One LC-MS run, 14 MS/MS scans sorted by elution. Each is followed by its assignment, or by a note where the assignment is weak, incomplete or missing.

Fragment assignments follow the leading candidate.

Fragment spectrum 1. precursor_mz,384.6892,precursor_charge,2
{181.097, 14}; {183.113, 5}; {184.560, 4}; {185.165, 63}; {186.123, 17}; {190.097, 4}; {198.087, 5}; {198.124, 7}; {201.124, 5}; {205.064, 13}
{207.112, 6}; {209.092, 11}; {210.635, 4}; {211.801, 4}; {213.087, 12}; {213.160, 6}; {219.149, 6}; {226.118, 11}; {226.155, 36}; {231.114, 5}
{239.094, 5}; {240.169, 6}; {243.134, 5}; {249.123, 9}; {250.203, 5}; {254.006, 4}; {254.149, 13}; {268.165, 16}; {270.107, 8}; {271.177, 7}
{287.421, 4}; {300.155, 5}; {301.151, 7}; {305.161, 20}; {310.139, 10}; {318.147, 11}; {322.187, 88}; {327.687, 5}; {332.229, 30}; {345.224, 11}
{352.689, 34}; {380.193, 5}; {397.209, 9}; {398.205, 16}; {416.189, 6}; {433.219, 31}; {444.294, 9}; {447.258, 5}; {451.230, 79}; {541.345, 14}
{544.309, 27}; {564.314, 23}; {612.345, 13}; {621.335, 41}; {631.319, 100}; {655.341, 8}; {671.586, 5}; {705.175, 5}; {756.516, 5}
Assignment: no reliable match

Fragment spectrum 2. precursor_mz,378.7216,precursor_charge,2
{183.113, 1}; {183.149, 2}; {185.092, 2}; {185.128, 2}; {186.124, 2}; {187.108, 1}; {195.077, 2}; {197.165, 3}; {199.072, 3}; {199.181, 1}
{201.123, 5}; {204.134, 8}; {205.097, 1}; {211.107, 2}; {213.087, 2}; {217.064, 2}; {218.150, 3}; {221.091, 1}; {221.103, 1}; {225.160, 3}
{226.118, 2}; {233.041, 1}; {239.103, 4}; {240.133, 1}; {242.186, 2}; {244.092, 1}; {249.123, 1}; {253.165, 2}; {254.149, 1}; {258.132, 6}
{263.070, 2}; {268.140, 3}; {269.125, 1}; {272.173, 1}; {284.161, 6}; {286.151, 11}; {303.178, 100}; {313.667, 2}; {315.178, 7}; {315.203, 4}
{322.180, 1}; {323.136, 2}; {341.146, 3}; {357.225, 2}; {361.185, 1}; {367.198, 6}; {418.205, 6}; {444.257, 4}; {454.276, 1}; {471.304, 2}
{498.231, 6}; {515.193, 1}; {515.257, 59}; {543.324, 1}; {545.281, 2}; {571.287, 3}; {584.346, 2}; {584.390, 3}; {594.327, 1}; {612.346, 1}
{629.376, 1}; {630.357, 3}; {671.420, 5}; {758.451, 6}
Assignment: unknown

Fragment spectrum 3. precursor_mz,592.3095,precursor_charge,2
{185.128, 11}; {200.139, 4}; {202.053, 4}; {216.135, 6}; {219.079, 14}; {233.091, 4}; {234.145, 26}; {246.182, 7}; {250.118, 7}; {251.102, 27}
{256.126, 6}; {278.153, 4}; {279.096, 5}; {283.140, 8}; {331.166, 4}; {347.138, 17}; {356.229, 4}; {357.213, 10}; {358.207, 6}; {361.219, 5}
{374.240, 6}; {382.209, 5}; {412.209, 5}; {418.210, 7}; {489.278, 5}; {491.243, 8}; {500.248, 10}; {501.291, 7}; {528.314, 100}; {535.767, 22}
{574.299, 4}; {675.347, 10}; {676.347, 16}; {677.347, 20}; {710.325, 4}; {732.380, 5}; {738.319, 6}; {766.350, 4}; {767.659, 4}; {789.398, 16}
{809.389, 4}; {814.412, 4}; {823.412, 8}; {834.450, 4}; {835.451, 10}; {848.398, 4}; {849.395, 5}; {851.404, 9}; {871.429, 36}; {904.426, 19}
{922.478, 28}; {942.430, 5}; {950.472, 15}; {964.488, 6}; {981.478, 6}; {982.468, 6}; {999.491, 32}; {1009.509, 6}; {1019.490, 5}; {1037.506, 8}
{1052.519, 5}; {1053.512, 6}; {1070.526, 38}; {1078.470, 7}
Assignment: unidentified

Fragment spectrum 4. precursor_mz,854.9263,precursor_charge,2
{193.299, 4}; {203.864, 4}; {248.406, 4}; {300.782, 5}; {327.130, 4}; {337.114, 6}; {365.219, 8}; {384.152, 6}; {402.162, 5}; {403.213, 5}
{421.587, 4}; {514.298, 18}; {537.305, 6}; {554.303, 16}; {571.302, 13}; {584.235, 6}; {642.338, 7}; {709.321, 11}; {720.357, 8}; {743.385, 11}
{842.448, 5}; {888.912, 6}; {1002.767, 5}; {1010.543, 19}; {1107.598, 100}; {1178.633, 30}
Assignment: unknown

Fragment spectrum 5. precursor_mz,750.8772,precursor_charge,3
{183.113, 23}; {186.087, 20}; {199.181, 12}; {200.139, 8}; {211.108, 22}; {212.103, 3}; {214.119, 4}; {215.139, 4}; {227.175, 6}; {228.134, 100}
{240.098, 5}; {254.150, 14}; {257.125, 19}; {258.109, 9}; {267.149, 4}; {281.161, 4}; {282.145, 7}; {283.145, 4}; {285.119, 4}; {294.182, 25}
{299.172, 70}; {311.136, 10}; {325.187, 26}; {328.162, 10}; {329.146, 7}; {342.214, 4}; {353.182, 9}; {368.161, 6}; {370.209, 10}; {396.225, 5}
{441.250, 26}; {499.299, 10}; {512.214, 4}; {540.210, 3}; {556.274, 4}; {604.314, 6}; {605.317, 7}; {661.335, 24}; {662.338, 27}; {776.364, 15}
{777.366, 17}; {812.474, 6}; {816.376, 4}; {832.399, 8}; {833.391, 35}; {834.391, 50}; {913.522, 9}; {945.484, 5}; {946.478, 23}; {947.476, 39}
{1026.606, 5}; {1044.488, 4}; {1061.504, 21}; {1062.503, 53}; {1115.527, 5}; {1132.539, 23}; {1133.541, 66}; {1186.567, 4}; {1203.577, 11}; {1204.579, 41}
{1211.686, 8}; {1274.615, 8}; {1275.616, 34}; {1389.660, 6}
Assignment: unknown
Several fragments fit a peptide of similar m/z: LNAAADLGNGYFFK (2+), giving b2 228.134, y2 294.182, b3 299.172, b4 370.209, y3 441.250, b6 556.274, y4 604.314, y5 661.335, y7 832.399, y8 945.484

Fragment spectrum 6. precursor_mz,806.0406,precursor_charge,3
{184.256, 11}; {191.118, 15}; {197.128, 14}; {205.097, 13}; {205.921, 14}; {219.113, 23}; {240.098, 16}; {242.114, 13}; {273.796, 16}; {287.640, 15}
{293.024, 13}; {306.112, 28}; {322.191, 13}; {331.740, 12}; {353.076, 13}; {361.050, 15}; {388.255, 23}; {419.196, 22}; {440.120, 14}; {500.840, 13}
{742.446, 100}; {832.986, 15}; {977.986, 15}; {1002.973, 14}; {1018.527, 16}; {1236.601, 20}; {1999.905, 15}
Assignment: no reliable match

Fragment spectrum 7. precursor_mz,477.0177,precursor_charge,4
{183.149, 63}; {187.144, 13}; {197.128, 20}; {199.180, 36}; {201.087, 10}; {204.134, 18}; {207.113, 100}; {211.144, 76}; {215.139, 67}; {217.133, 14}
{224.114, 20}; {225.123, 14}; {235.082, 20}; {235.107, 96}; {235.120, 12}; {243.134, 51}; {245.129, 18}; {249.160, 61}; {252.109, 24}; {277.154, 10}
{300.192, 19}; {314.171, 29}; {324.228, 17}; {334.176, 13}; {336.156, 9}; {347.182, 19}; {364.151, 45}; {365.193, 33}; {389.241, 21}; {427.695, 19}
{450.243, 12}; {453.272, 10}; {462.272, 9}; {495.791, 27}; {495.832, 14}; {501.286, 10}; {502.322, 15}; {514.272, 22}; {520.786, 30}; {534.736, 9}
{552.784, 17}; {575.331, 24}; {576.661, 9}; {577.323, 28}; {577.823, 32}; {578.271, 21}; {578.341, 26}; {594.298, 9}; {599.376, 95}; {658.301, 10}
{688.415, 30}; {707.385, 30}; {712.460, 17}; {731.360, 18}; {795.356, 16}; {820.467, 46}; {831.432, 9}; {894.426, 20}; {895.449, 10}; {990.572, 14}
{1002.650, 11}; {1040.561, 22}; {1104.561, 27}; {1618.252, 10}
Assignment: not identified

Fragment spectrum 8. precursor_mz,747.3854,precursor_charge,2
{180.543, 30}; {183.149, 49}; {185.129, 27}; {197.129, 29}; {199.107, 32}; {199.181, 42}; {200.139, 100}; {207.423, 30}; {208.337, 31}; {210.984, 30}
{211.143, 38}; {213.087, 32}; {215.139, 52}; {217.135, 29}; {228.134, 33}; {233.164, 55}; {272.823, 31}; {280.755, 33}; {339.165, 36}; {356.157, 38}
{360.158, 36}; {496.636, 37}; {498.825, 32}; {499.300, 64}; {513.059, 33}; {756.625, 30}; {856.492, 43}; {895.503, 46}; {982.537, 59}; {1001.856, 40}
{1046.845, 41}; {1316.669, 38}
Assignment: unassigned

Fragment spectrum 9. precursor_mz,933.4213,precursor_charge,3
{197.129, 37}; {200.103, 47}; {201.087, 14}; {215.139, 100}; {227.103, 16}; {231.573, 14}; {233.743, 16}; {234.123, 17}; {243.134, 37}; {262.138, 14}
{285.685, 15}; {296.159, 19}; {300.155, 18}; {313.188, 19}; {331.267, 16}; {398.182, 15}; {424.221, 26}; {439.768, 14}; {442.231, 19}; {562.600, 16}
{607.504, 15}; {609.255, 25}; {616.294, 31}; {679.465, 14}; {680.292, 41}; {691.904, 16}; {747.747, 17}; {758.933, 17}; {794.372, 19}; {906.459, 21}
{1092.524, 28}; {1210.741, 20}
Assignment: unassigned

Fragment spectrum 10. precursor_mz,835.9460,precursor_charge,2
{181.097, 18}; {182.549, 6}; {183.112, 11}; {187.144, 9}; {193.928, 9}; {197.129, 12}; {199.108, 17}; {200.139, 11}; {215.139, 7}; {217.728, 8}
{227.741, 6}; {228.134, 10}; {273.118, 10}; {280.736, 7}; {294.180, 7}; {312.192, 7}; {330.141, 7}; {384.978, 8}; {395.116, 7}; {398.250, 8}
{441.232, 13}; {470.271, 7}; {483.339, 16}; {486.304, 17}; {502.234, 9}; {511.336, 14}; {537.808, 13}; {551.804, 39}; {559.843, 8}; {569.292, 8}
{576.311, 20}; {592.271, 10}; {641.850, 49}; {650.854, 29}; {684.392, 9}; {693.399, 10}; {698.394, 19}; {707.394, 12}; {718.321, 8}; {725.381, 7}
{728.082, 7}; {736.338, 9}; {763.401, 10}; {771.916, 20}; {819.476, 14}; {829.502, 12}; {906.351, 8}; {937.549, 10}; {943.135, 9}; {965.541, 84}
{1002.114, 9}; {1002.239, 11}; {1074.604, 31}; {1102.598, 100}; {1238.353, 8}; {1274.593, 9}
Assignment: no confident match

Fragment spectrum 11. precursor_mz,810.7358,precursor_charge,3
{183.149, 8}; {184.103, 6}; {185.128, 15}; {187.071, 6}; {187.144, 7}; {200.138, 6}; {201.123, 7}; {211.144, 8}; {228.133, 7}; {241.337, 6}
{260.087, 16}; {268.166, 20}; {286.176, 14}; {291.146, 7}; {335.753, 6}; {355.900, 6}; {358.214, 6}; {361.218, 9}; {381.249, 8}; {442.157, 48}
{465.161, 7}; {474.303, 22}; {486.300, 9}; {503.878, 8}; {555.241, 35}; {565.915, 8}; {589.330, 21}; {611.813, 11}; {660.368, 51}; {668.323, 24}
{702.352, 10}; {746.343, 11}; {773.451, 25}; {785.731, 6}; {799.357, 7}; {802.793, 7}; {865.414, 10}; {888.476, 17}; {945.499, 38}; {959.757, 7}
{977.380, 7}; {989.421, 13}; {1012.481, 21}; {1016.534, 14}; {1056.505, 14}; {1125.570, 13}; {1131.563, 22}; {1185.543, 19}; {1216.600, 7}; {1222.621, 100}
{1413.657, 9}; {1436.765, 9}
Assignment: no peptide assigned
Several fragments fit a peptide of similar m/z: AITLPIFYNVAEGGR (2+), giving b2 185.128, b3 286.176, y7 702.352, y8 865.414, y9 1012.481, y10 1125.570, y11 1222.621

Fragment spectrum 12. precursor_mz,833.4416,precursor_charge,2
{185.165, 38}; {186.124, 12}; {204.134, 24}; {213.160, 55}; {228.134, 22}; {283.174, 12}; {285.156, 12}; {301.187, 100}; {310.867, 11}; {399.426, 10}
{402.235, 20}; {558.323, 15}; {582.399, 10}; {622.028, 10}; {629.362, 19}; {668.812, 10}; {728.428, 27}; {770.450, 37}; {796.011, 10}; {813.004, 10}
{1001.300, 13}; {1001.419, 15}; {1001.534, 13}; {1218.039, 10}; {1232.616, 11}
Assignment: none found

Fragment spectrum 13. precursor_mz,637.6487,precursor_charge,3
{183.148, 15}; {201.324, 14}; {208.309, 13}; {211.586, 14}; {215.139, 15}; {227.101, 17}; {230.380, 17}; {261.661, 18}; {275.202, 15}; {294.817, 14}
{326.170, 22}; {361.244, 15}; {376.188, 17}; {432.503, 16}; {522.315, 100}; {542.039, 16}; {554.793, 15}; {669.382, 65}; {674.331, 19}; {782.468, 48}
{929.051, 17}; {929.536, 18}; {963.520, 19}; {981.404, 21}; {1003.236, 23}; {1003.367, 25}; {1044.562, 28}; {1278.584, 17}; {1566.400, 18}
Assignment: no confident match

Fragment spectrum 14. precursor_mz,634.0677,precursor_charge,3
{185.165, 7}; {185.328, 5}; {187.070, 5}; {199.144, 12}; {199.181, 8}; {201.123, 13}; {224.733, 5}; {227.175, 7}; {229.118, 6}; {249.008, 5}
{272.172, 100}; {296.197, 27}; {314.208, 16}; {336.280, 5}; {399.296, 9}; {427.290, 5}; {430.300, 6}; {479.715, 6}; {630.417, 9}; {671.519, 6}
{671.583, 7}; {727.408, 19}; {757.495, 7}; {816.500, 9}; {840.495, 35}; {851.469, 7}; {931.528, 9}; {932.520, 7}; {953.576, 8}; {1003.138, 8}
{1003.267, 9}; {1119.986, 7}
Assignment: no reliable match
Several fragments fit a peptide of similar m/z: LSLILNIIDPR (2+), giving b2 201.123, y2 272.172, b3 314.208, b4 427.290, y6 727.408, y7 840.495, y8 953.576

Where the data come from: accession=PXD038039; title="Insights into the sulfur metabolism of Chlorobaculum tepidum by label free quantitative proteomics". The specimen is from Chlorobaculum tepidum TLS. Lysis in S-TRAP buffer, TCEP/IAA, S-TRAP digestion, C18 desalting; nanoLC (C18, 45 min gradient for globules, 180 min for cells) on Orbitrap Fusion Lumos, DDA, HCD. Recorded for this sample: material: whole cell lysate; time: 40 hours post incubation. The proteins underwent trypsin digestion. The method of fragmentation was HCD.